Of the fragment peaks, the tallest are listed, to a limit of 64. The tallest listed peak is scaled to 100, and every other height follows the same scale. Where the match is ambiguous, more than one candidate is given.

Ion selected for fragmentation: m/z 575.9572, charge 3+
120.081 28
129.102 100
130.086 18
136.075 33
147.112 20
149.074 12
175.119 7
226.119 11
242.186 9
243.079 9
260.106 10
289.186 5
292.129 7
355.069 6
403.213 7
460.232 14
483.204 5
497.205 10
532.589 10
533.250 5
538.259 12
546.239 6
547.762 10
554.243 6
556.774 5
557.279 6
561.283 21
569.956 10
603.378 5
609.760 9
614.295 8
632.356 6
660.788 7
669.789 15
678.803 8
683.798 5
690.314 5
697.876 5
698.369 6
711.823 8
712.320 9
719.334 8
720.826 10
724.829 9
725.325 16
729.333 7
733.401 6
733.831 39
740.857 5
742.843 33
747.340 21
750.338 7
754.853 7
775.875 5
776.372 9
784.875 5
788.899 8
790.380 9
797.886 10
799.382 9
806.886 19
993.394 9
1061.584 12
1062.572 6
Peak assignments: 147.112 (y1+); 289.186 (y3+); 632.356 (y6+); 556.774 (y10++); 614.295 (y11++); 742.843 (y13++); 806.886 (y14++); 538.259 (y14+++); 242.186 (b2+); 547.762 (b9++); 719.334 (b12++); 754.853 (b13++); 790.380 (b14++); 129.102 (y1-H2O+); 130.086 (y1-NH3+); 733.831 (y13-H2O++); 797.886 (y14-H2O++); 569.956 (prec-H2O+++); 557.279 (y10++ isotope)
Candidate: LKEQDLSIELTEAAK with a calcium ion in place of two protons (+37.947 Da) (unlocalised) (0.90)
Source protein: ClpC (BATR1942_19040, A0ABN3ZFB9)
Residues: 734-748
Neutral mass: 1724.850 Da

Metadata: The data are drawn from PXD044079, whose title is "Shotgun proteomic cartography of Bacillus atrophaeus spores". Taxon: Bacillus atrophaeus ATCC 9372. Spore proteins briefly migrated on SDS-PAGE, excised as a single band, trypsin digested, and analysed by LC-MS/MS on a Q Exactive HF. The sample: strain: ATCC 9372; material: spores; extract: SDS-PAGE single band, trypsin digest. Peptides were generated by digestion with trypsin. Run on Q Exactive HF.